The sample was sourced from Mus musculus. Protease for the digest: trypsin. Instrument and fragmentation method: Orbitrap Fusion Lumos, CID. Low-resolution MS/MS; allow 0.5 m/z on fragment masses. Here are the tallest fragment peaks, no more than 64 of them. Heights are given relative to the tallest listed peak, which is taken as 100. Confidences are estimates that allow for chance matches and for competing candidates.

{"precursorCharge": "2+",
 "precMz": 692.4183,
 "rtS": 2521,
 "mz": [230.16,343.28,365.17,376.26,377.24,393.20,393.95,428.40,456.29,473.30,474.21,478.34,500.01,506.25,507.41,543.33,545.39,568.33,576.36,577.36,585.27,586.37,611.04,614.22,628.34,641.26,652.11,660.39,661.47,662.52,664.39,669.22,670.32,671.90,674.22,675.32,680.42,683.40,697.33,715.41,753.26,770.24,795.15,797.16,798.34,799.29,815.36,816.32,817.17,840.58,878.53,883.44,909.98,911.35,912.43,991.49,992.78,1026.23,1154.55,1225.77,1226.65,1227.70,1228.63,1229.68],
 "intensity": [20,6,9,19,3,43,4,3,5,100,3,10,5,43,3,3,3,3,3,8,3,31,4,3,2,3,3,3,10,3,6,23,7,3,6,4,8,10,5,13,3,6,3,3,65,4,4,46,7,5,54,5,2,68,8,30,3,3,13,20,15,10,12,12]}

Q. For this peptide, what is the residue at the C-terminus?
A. Residue: lysine (K).

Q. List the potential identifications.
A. (tmt)-YIYELPK(tmt)
Posterior probability: 0.99

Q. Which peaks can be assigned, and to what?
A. [(376.26, "y(1)+"), (473.30, "y(2)+"), (586.37, "y(3)+"), (715.41, "y(4)+"), (878.53, "y(5)+"), (991.49, "y(6)+"), (393.20, "b(1)+"), (506.25, "b(2)+"), (669.22, "b(3)+"), (798.34, "b(4)+"), (911.35, "b(5)+"), (456.29, "y(2)-NH3+"), (568.33, "y(3)-H2O+"), (697.33, "y(4)-H2O+"), (365.17, "a(1)+"), (478.34, "a(2)+"), (641.26, "a(3)+"), (883.44, "a(5)+"), (683.40, "parent-H2O++"), (377.24, "y(1)+ isotope"), (474.21, "y(2)+ isotope"), (507.41, "b(2)+ isotope"), (670.32, "b(3)+ isotope"), (799.29, "b(4)+ isotope"), (912.43, "b(5)+ isotope")]